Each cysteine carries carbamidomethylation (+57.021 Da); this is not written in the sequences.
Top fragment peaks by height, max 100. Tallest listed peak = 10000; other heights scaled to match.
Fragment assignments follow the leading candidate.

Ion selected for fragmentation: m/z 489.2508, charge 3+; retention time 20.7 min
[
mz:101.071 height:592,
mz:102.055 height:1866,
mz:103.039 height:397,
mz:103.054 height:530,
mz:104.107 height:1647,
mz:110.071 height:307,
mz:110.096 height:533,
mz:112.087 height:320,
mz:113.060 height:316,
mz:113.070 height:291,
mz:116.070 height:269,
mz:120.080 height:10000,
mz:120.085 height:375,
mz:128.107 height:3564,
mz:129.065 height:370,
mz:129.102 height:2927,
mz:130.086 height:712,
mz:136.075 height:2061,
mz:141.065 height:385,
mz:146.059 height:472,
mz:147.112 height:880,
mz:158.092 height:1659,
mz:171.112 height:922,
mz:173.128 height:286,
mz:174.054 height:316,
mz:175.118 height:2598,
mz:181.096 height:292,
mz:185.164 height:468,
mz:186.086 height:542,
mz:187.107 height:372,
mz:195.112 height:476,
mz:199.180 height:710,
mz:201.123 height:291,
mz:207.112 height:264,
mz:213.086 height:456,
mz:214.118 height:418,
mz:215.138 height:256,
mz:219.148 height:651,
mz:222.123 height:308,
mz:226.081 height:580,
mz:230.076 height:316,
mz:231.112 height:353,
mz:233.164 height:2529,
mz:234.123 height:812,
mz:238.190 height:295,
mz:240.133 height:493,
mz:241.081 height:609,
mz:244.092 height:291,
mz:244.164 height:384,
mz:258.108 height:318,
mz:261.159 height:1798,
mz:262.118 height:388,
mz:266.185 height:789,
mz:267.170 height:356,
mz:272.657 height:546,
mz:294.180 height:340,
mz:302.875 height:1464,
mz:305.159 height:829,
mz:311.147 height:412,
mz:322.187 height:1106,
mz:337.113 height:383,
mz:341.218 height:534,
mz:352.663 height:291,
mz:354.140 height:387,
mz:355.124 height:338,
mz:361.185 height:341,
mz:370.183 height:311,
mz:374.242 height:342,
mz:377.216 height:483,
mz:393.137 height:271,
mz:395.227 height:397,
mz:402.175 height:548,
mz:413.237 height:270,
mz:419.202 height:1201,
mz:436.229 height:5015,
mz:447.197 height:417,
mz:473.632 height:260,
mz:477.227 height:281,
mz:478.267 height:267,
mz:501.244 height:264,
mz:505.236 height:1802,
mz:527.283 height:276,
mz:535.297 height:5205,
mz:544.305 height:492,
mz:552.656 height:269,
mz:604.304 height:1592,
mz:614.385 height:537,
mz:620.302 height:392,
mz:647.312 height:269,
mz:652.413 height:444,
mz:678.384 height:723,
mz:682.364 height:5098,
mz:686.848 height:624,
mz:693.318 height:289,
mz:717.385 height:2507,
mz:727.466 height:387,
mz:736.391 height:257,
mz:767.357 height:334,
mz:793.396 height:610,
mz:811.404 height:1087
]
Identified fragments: 175.118 = y1 +R, 322.187 = y2 +F, 436.229 = y3 +N, 535.297 = y4 +V, 682.364 = y5 +F, 811.404 = y6 +E, 413.237 = b3 +(ac)-LKE, 527.283 = b4 +N, 158.092 = y1-NH3, 305.159 = y2-NH3, 419.202 = y3-NH3, 793.396 = y6-H2O, 647.312 = y10-NH3++, 266.185 = b2-H2O, 267.170 = b2-NH3, 395.227 = b3-H2O, 767.357 = b6-NH3, 128.107 = a1, 214.118 = internal VN, 226.081 = internal EN-H2O, 234.123 = internal NF-CO, 244.092 = internal EN, 258.108 = internal QE, 262.118 = internal NF, 361.185 = internal FVN, 101.071 = Imm-Q, 102.055 = Imm-E, 112.087 = Imm-R-NH3, 120.080 = Imm-F
Candidate peptides:
  (ac)-LKENQEFVNFR (confidence 85%)
Mods: acetylation on the N-terminus | Formula: C66H100N18O20 | Calculated monoisotopic mass: 1464.7361 Da | Matched intensity: 51% | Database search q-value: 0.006 | From protein: Protein NipSnap homolog 2 (Nipsnap2, O55126) | Protein's organism: Mus musculus | Measured neutral mass: 1464.731 Da

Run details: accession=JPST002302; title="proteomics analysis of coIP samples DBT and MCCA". Sampled organism(s): Mus musculus. Conditions of this sample: treatment: anti-DBT antibody pull-down. Enzymatic digestion was performed using trypsin. Spectra were acquired by HCD fragmentation; the instrument was Q Exactive.